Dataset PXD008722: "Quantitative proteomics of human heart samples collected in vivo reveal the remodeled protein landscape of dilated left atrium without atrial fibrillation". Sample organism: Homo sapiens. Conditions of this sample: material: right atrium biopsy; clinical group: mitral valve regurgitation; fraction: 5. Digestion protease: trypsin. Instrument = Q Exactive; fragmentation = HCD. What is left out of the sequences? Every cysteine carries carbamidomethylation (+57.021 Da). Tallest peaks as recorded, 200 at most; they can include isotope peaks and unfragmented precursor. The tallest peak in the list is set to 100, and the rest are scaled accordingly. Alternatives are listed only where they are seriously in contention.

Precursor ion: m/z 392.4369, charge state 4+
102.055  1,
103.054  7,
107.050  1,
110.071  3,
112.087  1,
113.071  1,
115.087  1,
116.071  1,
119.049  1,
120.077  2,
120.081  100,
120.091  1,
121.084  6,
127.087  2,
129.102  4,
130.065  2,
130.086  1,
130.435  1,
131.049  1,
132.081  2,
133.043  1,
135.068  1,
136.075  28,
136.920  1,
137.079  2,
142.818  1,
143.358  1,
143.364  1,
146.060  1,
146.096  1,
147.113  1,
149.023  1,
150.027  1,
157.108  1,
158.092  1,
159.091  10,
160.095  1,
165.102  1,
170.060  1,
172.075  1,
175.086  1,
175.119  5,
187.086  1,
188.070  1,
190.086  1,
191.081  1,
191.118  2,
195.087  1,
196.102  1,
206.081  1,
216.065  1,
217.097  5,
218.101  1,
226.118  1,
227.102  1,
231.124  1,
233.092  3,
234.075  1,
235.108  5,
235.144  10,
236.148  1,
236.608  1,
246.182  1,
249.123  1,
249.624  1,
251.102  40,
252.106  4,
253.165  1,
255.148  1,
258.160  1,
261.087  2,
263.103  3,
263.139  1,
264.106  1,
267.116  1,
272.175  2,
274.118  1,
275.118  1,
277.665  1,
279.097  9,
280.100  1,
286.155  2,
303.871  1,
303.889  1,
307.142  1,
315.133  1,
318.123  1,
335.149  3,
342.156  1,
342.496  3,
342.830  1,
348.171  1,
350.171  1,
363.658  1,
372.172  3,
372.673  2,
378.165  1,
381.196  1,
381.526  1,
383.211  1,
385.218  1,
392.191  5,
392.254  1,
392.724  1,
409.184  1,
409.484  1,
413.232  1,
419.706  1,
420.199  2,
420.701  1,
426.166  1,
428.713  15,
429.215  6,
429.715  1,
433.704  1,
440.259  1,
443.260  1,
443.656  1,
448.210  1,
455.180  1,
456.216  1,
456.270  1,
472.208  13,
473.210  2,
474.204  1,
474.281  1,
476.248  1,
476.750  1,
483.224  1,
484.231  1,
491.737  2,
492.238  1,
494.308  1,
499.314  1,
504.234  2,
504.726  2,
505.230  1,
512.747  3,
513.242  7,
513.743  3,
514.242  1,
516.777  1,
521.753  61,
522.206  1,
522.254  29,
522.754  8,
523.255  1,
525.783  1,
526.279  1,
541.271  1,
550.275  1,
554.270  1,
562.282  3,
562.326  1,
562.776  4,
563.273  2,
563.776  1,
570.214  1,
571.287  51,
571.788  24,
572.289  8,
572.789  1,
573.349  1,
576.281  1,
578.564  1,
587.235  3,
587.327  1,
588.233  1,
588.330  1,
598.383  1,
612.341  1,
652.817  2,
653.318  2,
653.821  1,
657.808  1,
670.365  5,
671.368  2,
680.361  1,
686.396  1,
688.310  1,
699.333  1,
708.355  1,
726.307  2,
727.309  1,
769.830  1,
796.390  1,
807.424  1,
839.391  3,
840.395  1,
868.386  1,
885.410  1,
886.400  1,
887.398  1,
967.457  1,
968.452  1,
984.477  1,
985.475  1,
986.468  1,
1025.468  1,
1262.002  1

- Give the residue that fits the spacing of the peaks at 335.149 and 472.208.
  The difference is 137.059, which corresponds to histidine (H), residue mass 137.059.

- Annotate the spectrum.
  * 120.081 = immonium F
* 521.753 = y_7++
* 571.287 = y_8++
* 251.102 = int DY-CO
* 522.254 = y_7++ isotope
* 136.075 = immonium Y
* 571.788 = y_8++ isotope
* 428.713 = y_6++
* 472.208 = y_3+
* 159.091 = immonium W
* 235.144 = int YV-CO
* 279.097 = int DY
* 572.289 = y_8++ 2nd isotope
* 522.754 = y_7++ 2nd isotope
* 513.242 = y_7-NH3++
* 121.084 = immonium F isotope
* 429.215 = y_6++ isotope
* 175.119 = y_1+
* 235.108 = a_2+
* 252.106 = int DY-CO isotope
* 562.776 = y_8-NH3++
* 562.282 = y_8-H2O++
* 839.391 = y_6-NH3+
* 512.747 = y_7-H2O++
* 372.172 = y_5++
* 335.149 = y_2+
* 110.071 = immonium H
* 263.103 = b_2+
* 587.235 = y_4+
* 513.743 = y_7-NH3++ isotope
* 726.307 = y_5-NH3+
* 473.210 = y_3+ isotope
* 420.199 = y_6-NH3++
* 652.817 = y_9++
* 653.318 = y_9++ isotope
* 137.079 = immonium Y isotope
* 563.273 = y_8-NH3++ isotope
* 286.155 = int VW
* 372.673 = y_5++ isotope
* 258.160 = int VW-CO
* 840.395 = y_6-NH3+ isotope
* 318.123 = y_2-NH3+
* 112.087 = immonium R-NH3
* 429.715 = y_6++ 2nd isotope
* 381.196 = y_8+++
* 514.242 = y_7-NH3++ 2nd isotope
* 426.166 = b_3+
* 563.776 = y_8-NH3++ 2nd isotope
* 236.148 = int YV-CO isotope
* 363.658 = y_5-NH3++
* 727.309 = y_5-NH3+ isotope
* 378.165 = int DYV
* 133.043 = immonium C(cam)
* 653.821 = y_9++ 2nd isotope
* 263.139 = int YV
* 160.095 = immonium W isotope
* 420.701 = y_6-NH3++ isotope
* 523.255 = y_7++ 3rd isotope
* 456.270 = int WLR
* 348.171 = y_7+++
* 1025.468 = y_7-NH3+
* 419.706 = y_6-H2O++
* 572.789 = y_8++ 3rd isotope
* 385.218 = int LRD
* 588.233 = y_4+ isotope
* 280.100 = int DY isotope
* 264.106 = b_2+ isotope
* 236.608 = y_3++
* 157.108 = y_1-H2O+
* 570.214 = y_4-NH3+
* 158.092 = y_1-NH3+
* 455.180 = y_3-NH3+

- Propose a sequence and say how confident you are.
  FDYVWLRDHCR (99%)

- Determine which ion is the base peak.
  m/z 120.081 is immonium F: the immonium ion of phenylalanine.

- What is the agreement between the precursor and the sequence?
  The calculated m/z equals 392.4372; accordingly, the error equals -0.8 ppm.